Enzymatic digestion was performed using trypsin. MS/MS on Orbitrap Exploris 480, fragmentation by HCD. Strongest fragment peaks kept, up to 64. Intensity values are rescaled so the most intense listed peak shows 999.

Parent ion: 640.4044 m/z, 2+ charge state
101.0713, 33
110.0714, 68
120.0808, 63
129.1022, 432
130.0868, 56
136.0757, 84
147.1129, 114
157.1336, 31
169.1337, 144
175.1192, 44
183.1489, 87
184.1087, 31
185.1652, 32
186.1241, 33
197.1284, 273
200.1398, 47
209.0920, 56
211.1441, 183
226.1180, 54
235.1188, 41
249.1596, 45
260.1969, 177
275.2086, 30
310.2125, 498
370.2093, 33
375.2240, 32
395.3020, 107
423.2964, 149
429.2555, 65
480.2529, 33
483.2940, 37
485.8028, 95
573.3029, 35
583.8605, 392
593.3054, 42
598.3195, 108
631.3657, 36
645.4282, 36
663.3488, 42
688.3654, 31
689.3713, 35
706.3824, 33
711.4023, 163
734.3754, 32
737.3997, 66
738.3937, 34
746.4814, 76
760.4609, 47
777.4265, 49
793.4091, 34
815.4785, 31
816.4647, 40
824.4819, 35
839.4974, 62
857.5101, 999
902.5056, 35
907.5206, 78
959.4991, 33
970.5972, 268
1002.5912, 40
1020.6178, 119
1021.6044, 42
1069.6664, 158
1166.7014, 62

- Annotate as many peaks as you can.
  857.5101	y8
310.2125	b3
129.1022	y1-18
583.8605	y11(2+)
197.1284	internal PV
970.5972	y9
211.1441	b2
260.1969	y2
1069.6664	y10
423.2964	b4
169.1337	internal PV-28
1020.6178	b10
147.1129	y1
598.3195	internal PSGKLD
395.3020	a4
485.8028	y9(2+)
183.1489	a2
429.2555	y8(2+)
839.4974	y8-18
130.0868	y1-17
760.4609	y7
1002.5912	b10-18
483.2940	internal PSGKL
370.2093	internal PSGK
186.1241	internal GK
375.2240	y3

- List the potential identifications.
  IPVLPSGKLDIK [99%]

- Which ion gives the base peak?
  What appears at m/z 857.5101 is y8, namely the last 8 residues (PSGKLDIK), charge 1+.

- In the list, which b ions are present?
  b2, b3, b4 and b10.

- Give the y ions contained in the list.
  y1, y2, y3, y7, y8, y9, y10 and y11.